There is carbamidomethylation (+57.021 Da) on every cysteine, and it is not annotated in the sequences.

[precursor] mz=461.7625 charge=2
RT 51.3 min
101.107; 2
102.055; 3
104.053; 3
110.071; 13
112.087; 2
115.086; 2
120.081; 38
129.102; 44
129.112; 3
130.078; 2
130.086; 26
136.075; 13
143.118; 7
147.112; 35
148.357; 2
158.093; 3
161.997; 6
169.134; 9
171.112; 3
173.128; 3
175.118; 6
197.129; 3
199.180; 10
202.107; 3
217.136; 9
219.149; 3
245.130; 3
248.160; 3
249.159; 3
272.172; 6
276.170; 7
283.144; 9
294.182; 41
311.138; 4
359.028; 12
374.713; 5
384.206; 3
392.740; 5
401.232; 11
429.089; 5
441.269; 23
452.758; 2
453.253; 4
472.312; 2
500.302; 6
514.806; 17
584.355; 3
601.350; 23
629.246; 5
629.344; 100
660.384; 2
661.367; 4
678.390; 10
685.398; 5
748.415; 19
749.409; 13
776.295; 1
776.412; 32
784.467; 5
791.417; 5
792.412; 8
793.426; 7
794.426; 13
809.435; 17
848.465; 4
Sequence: LMRVEFK (confidence 0.99)
Modified residues: none | Formula: C42H71N11O10S | Monoisotopic mass: 921.5106 Da | Explained intensity: 66% | Cleavage: one end was not made by the enzyme | Order not shown by the fragments: none
Peaks accounted for: Imm-K (101.107) | Imm-E (102.055) | Imm-M (104.053) | Imm-R-NH3 (112.087) | Imm-F (120.081) | y1-H2O (129.102) | Imm-R (129.112) | y1-NH3 (130.086) | y1 (147.112) | a2 (217.136) | b2 (245.130) | y2-H2O (276.170) | y2 (294.182) | b3-NH3 (384.206) | b3 (401.232) | prec-H2O++ (452.758) | prec-NH3++ (453.253) | b4 (500.302) | a5 (601.350) | b5 (629.344) | y5-H2O (660.384) | y5-NH3 (661.367) | y5 (678.390) | a6 (748.415) | b6 (776.412) | y6-H2O (791.417) | y6-NH3 (792.412) | y6 (809.435)

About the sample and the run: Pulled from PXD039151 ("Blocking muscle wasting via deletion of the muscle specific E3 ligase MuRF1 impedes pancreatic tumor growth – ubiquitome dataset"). The sample under study is from Mus musculus. Tibialis anterior muscles pooled per group (3-6 mice), proteins extracted and trypsin digested, diGly (K-ε-GG) peptides enriched with the PTMScan Ubiquitin Remnant Motif kit, LC-MS/MS on Orbitrap Fusion Lumos. Sample details: material: tibialis anterior muscle (pooled); extract: diGly (K-ε-GG) ubiquitin remnant peptide enrichment. Digestion protease: trypsin. Fragment spectra were generated by HCD and measured on Orbitrap Fusion Lumos.